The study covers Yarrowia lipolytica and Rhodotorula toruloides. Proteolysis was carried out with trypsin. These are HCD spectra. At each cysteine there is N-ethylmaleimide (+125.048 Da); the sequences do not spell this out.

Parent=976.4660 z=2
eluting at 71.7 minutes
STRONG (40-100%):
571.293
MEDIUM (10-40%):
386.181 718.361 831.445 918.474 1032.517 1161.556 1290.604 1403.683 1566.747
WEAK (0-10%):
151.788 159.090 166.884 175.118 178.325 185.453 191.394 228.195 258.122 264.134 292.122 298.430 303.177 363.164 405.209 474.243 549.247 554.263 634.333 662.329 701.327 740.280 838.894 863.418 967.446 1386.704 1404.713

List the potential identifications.
1. WAQYLEENSLFPGNQR [very strong]

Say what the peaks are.
159.090: imm(W), 175.118: y1, 258.122: b2, 303.177: y2, 363.164: AQY internal, 386.181: b3, 405.209: QYL internal, 474.243: y4, 549.247: b4, 554.263: y5-NH3, 571.293: y5, 634.333: a5, 662.329: b5, 701.327: y6-NH3, 718.361: y6, 831.445: y7, 838.894: y14-H2O++, 918.474: y8, 1032.517: y9, 1161.556: y10, 1290.604: y11, 1403.683: y12, 1566.747: y13

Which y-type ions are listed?
y1, y2, y4, y5, y6, y7, y8, y9, y10, y11, y12 and y13.

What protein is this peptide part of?
Glutaminase GtaA (AAT19DRAFT_10412, A0A2T0A0M7, Rhodotorula toruloides), residues 578 to 593; it is shared, with other genes numbering 2.

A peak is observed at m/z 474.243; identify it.
The identity of the m/z 474.243 peak is y4: the last 4 residues (GNQR), charge 1+.

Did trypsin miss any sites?
No missed cleavages.